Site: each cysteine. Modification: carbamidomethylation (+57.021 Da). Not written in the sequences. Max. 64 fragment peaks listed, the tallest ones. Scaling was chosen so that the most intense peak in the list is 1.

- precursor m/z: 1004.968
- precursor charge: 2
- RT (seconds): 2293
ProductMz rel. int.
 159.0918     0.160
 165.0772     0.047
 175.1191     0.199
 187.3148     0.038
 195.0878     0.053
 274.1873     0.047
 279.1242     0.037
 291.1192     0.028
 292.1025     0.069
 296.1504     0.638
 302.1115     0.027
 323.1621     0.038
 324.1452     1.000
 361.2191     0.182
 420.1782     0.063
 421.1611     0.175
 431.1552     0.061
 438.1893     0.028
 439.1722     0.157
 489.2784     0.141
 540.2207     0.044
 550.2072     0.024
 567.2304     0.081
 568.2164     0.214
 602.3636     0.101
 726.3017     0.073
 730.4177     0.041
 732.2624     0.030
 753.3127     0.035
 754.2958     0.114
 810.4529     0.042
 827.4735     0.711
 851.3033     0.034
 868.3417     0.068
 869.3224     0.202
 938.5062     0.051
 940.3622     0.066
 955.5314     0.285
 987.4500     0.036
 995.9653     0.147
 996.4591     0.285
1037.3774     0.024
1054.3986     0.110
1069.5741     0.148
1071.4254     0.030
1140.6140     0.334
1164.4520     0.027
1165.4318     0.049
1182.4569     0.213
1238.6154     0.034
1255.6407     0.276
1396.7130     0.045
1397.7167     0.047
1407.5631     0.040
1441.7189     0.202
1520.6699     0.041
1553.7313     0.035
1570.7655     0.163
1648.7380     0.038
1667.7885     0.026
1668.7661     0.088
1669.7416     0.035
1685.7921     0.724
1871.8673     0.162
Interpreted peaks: 159.0918 -> imm. W; 175.1191 -> y1; 274.1873 -> y2; 296.1504 -> a2; 302.1115 -> int WN(+0.98); 324.1452 -> b2; 361.2191 -> y3; 421.1611 -> b3-H2O; 431.1552 -> int WN(+0.98)E; 439.1722 -> b3; 489.2784 -> y4; 540.2207 -> a4; 550.2072 -> b4-H2O; 568.2164 -> b4; 602.3636 -> y5; 726.3017 -> a5; 730.4177 -> y6; 754.2958 -> b5; 810.4529 -> y7-NH3; 827.4735 -> y7; 851.3033 -> b6-H2O; 869.3224 -> b6; 938.5062 -> y8-NH3; 940.3622 -> b7; 955.5314 -> y8; 995.9653 -> p-H2O^2; 996.4591 -> p-NH3^2; 1037.3774 -> b8-NH3; 1054.3986 -> b8; 1069.5741 -> y9; 1140.6140 -> y10; 1164.4520 -> b9-H2O; 1165.4318 -> b9-NH3; 1182.4569 -> b9; 1238.6154 -> y11-NH3; 1255.6407 -> y11; 1407.5631 -> b11; 1441.7189 -> y12; 1520.6699 -> b12; 1553.7313 -> y13-NH3; 1570.7655 -> y13; 1667.7885 -> y14-H2O; 1668.7661 -> y14-NH3; 1685.7921 -> y14; 1871.8673 -> y15
Call: HWN(+0.98)EWDANQPQLQSVR
Match confidence: confident, 98%
Monoisotopic mass: 2007.9187 Da
Intensity explained: 90%
Bonds covered: 15 of 15
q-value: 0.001
From protein: Beta-crystallin B3 (CRYBB3, P19141)
Observed mass: 2007.921 Da

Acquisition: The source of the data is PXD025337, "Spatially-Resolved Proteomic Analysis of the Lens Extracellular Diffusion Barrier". Sample organism: Bos taurus. The sample: material: lens cortex (laser capture microdissected). Proteolytic enzyme: trypsin. MS instrument: Q Exactive Plus | fragmentation: HCD.